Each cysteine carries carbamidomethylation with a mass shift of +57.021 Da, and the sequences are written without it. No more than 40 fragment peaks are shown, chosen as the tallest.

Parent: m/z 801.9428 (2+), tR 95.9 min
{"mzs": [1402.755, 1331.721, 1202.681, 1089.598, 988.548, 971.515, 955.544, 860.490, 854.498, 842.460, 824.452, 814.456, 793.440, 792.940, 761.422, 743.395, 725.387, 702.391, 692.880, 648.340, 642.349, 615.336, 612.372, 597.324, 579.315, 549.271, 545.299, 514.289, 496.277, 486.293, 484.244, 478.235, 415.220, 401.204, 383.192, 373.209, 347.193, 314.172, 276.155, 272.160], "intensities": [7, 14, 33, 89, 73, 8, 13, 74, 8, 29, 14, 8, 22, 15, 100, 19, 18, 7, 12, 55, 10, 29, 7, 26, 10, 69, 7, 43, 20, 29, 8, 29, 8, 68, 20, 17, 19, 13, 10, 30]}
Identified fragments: 272.160 -> b3, 276.155 -> y2, 314.172 -> int(LAE), 347.193 -> y3, 373.209 -> a4, 383.192 -> b4-18, 401.204 -> b4, 415.220 -> int(AELT), 478.235 -> y4, 486.293 -> a5, 496.277 -> b5-18, 514.289 -> b5, 545.299 -> y10^2, 549.271 -> y5, 597.324 -> b6-18, 615.336 -> b6, 648.340 -> y6, 692.880 -> y13-18^2, 725.387 -> b7-18, 743.395 -> b7, 761.422 -> y7, 792.940 -> parent-18^2, 793.440 -> parent-18^2 iso1, 824.452 -> b8-18, 842.460 -> b8, 860.490 -> y8, 955.544 -> b9, 971.515 -> y9-17, 988.548 -> y9, 1089.598 -> y10, 1202.681 -> y11, 1331.721 -> y12, 1402.755 -> y13
Best hit: SLAELTQVLVAMAEK (high, 99%)
Mods: none; Chemical formula: C70H123N17O23S; Error: +0.7 ppm; Explained intensity: 95%; Backbone bonds with an ion: 12 of 14; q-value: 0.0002; Measured neutral mass: 1601.871 Da; Specificity: one end was not made by the enzyme; Residues whose order the peaks leave open: S1-L2, E14-K15

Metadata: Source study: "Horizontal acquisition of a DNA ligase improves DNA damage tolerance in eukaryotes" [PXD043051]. The sample derives from Adineta vaga. The sample: material: whole animal soluble protein extract. Enzyme used for proteolysis: trypsin. Instrument of acquisition: timsTOF Pro.